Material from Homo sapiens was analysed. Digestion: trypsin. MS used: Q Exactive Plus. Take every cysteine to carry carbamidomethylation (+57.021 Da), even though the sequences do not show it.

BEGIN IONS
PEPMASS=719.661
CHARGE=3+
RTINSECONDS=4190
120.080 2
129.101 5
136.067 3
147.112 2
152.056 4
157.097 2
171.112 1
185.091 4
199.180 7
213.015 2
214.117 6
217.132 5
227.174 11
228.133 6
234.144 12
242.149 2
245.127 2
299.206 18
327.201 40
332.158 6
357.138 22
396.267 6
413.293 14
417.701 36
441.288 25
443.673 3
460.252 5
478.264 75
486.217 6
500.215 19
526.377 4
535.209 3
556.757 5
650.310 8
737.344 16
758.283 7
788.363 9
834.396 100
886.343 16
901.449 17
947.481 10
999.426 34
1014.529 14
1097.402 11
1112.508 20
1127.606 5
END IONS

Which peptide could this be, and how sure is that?
GS[+79.9663]VHS[+79.9663]LDAGLLLPSGDPFSK
Confidence in the match: 0.99

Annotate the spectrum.
120.080 F immonium, 129.101 y1-18, 147.112 y1, 157.097 internal-PS-28, 171.112 internal-GL, 185.091 internal-PS, 199.180 internal-LL-28, 217.132 internal-PF-28, 227.174 internal-LL, 234.144 y2, 242.149 internal-AGL, 245.127 internal-PF, 332.158 internal-PFS, 357.138 internal-PSGD, 417.701 y8^2, 443.673 b9-98^2, 460.252 y4-18, 478.264 y4, 500.215 b10-98^2, 556.757 b11-98^2, 650.310 y6, 737.344 y7, 758.283 b7-98, 834.396 y8, 886.343 b9-98, 947.481 y9, 999.426 b10-98, 1097.402 b10, 1112.508 b11-98

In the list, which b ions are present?
b10.

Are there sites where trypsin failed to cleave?
None.

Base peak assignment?
The peak at m/z 834.396 is assigned to y8, which represents the last 8 residues (PSGDPFSK), charge 1+.